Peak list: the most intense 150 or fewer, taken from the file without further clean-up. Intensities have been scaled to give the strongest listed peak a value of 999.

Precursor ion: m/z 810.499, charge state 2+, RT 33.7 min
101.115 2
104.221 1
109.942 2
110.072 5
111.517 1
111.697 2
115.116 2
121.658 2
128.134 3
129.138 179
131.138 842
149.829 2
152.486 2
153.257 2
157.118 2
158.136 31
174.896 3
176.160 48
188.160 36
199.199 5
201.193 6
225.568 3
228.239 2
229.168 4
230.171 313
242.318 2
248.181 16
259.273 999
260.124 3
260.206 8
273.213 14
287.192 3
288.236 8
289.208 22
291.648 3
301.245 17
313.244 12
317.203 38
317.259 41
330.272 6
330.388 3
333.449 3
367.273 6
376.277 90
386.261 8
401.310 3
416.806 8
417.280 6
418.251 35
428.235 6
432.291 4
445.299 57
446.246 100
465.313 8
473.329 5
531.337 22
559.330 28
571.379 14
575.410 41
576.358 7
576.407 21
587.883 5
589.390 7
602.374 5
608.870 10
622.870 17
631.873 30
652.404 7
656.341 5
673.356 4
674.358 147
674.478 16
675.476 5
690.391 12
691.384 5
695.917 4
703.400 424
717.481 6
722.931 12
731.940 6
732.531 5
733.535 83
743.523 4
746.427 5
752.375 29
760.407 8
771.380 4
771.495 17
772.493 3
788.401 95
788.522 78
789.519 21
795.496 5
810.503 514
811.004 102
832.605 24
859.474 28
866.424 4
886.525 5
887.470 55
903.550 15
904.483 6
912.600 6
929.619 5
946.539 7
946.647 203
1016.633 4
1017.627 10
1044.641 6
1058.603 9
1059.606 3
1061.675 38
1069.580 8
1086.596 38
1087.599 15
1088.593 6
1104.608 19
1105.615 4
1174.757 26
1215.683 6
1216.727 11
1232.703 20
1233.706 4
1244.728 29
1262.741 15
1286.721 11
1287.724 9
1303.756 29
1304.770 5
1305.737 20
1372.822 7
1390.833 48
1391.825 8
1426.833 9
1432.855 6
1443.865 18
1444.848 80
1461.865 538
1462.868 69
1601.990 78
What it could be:
1) [+229.1629]-SEIDNVK[+229.1629]K[+229.1629] (near certain)
Theoretical neutral mass: 1618.9863 Da
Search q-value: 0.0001
Source protein: Keratin, type II cytoskeletal 1 (KRT1, P04264)
Location: 410-417
Organism: Homo sapiens
Stretches of unproven order: none
Identified fragments: 131.138 (reporter ion), 810.503 (precursor^2+), 230.171 (intact tag), 946.647 (y4), 129.138 (reporter ion), 674.358 (b4), 811.004 (precursor^2+ 13C), 446.246 (b2), 788.401 (b5), 376.277 (y1), 733.535 (y2), 887.470 (b6), 1061.675 (y5), 317.203 (b1), 418.251 (a2), 1244.728 (b7), 859.474 (a6), 559.330 (b3), 1174.757 (y6), 832.605 (y3), 531.337 (y5^2+), 289.208 (a1), 622.870 (b7^2+), 571.379 (internal-NVK[+229.1629]), 1216.727 (a7), 760.407 (a5), 465.313 (y4-NH3^2+), 652.404 (y7^2+), 428.235 (b2-H2O), 1044.641 (y5-NH3), 929.619 (y4-NH3), 656.341 (b4-H2O), 587.883 (y6^2+), 771.380 (b5-NH3), 128.134 (reporter ion)

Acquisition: Source organism: Bacillus subtilis PY79. The sample: strain: PY79; material: mature spores; extract: high pH reversed-phase peptide fraction; fraction: 4. The proteins were cleaved with trypsin. The mass spectrometer used for acquisition was Orbitrap Fusion.